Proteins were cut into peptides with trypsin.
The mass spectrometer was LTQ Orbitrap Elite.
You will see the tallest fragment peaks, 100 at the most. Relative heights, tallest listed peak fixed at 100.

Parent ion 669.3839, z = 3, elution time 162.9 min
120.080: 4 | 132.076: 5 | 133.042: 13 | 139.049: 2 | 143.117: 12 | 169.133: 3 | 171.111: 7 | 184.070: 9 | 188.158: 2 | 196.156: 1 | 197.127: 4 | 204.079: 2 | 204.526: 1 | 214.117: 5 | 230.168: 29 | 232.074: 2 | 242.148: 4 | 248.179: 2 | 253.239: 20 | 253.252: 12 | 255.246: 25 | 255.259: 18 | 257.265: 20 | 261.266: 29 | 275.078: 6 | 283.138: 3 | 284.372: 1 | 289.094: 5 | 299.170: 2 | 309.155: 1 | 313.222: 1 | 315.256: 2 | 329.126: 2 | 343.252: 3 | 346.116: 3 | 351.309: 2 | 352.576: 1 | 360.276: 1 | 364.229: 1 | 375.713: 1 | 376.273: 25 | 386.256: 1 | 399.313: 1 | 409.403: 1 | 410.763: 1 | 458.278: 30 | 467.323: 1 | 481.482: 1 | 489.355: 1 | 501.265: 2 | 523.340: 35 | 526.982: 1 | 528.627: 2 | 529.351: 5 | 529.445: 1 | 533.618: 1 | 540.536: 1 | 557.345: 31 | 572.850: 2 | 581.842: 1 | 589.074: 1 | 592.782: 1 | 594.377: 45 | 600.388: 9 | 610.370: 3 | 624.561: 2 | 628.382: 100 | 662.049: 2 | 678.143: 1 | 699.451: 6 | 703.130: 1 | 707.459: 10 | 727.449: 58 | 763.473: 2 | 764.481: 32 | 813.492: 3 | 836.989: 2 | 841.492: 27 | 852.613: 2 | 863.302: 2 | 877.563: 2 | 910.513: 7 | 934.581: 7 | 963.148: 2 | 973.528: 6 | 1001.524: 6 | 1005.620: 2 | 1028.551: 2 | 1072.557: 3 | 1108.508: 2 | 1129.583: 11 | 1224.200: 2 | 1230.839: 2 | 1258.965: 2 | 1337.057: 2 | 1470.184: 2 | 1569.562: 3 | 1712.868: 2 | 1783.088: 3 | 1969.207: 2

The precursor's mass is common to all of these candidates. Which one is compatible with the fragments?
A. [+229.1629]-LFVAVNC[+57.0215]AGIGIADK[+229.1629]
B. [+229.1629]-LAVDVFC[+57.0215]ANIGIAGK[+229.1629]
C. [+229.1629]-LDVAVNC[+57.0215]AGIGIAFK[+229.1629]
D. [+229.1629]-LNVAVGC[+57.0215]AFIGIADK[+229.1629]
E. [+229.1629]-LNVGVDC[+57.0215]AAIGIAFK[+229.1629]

Answer: C, [+229.1629]-LDVAVNC[+57.0215]AGIGIAFK[+229.1629].

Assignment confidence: confident
Matched peaks: 628.382 (b(4)); 727.449 (b(5)); 594.377 (y(3)); 523.340 (y(2)); 764.481 (y(5)); 557.345 (b(3)); 458.278 (b(2)); 230.168 (intact tag); 841.492 (b(6)); 376.273 (y(1)); 133.042 (immonium C(cam)); 143.117 (int(VA-CO)); 1129.583 (b(9)); 707.459 (y(4)); 600.388 (a(4)); 934.581 (y(7)); 171.111 (int(VA)); 973.528 (a(7)); 1001.524 (b(7)); 275.078 (int(NC[+57.0215])); 699.451 (a(5)); 529.351 (a(3)); 214.117 (int(VN)); 289.094 (int(C[+57.0215]AG)); 120.080 (immonium F); 242.148 (int(AGI)); 1072.557 (b(8)); 813.492 (a(6)); 343.252 (b(1)); 346.116 (int(NC[+57.0215]A)); 610.370 (b(4)-H2O); 315.256 (a(1)); 1005.620 (y(8)); 204.079 (int(C[+57.0215]A-CO)); 299.170 (int(AGIG)); 232.074 (int(C[+57.0215]A)); 877.563 (y(6))